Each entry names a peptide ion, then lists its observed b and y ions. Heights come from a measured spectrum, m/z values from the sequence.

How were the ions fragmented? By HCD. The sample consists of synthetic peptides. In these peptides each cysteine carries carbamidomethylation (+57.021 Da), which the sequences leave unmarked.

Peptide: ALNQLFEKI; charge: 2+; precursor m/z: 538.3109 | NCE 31
132.102 = 13 y1
185.128 = 46 b2
260.197 = 50 y2
299.171 = 15 b3
389.239 = 20 y3
427.230 = 13 b4
446.250 = 3 y7++
536.308 = 58 y4
540.314 = 8 b5
649.392 = 42 y5
687.382 = 3 b6
777.451 = 21 y6
816.425 = 3 b7
891.493 = 100 y7
1004.578 = 6 y8

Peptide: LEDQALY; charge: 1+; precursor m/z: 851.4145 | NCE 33
182.081 = 8 y1
243.134 = 100 b2
295.165 = 11 y2
358.161 = 68 b3
366.202 = 3 y3
486.219 = 36 b4
557.257 = 96 b5
670.341 = 8 b6

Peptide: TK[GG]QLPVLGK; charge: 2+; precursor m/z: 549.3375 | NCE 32
147.113 = 20 y1
204.134 = 69 y2
317.218 = 47 y3
341.698 = 6 b5++
344.193 = 27 b2
416.287 = 7 y4
472.251 = 20 b3
498.814 = 18 y8++
513.340 = 100 y5
585.336 = 27 b4
626.424 = 39 y6
682.388 = 3 b5
754.482 = 71 y7
781.457 = 23 b6
894.541 = 14 b7
951.562 = 3 b8
996.620 = 5 y8

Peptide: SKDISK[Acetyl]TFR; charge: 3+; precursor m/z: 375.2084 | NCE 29
175.119 = 37 y1
216.134 = 15 b2
297.174 = 4 y4++
322.187 = 28 y2
331.161 = 20 b3
423.235 = 100 y3
444.245 = 18 b4
531.277 = 4 b5
593.341 = 20 y4
680.373 = 9 y5

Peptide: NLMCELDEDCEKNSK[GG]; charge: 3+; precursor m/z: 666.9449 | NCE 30
228.134 = 100 b2
261.156 = 49 y1
348.188 = 39 y2
359.175 = 41 b3
462.231 = 9 y3
519.205 = 7 b4
590.326 = 27 y4
619.751 = 11 y9++
648.248 = 10 b5
676.293 = 16 y10++
719.368 = 14 y5
740.815 = 11 y11++
820.830 = 56 y12++
879.399 = 24 y6
886.350 = 59 y13++
942.892 = 8 y14++
994.426 = 35 y7
1123.468 = 26 y8
1238.495 = 39 y9
1351.579 = 18 y10
1480.622 = 8 y11

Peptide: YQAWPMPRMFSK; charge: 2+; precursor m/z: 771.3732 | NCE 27
147.113 = 6 y1
234.145 = 3 y2
292.129 = 36 b2
363.166 = 52 b3
497.254 = 4 y8++
549.246 = 11 b4
590.294 = 6 y9++
625.812 = 6 y10++
689.842 = 11 y11++
765.408 = 9 y6
896.448 = 4 y7
993.501 = 100 y8
1179.580 = 15 y9
1250.617 = 24 y10
1308.602 = 3 b10

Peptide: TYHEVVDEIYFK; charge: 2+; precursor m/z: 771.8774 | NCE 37
147.113 = 78 y1
294.181 = 100 y2
402.177 = 93 b3
457.245 = 75 y3
531.220 = 69 b4
570.329 = 22 y4
630.288 = 45 b5
639.822 = 19 y10++
699.371 = 14 y5
729.357 = 22 b6
814.398 = 13 y6
844.384 = 28 b7
913.467 = 15 y7
973.426 = 42 b8
1012.535 = 21 y8
1086.510 = 13 b9
1141.578 = 21 y9
1278.636 = 5 y10

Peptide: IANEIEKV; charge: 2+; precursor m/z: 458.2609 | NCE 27
118.086 = 10 y1
185.128 = 45 b2
246.181 = 24 y2
299.171 = 8 b3
366.200 = 4 y6++
375.224 = 15 y3
428.214 = 13 b4
488.308 = 15 y4
541.298 = 3 b5
617.350 = 16 y5
670.341 = 3 b6
731.393 = 100 y6
798.436 = 4 b7
802.430 = 97 y7

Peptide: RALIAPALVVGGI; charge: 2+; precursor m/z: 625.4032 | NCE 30
132.102 = 34 y1
189.123 = 22 y2
246.145 = 21 y3
345.213 = 25 y4
347.224 = 7 b7++
403.766 = 48 b8++
444.282 = 4 y5
453.300 = 43 b9++
454.314 = 4 b4
502.834 = 6 b10++
525.351 = 12 b5
531.345 = 8 b11++
693.441 = 33 b7
725.456 = 4 y8
806.525 = 100 b8
905.593 = 99 b9
1004.661 = 21 b10
1061.683 = 6 b11
1118.704 = 9 b12

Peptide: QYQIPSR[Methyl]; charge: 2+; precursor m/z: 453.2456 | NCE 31
189.135 = 13 y1
276.167 = 3 y2
292.129 = 10 b2
373.219 = 100 y3
420.188 = 5 b3
486.303 = 28 y4
614.362 = 42 y5
777.425 = 7 y6

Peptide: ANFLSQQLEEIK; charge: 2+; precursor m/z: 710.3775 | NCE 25
147.113 = 16 y1
186.087 = 44 b2
260.197 = 11 y2
333.156 = 71 b3
389.239 = 11 y3
446.240 = 13 b4
487.761 = 3 y8++
518.282 = 15 y4
533.272 = 5 b5
544.303 = 3 y9++
617.838 = 19 y10++
631.366 = 12 y5
661.330 = 2 b6
674.859 = 3 y11++
759.425 = 14 y6
789.389 = 3 b7
887.483 = 19 y7
902.473 = 3 b8
974.515 = 100 y8
1031.516 = 3 b9
1087.599 = 37 y9
1160.558 = 3 b10
1234.668 = 13 y10
1273.642 = 3 b11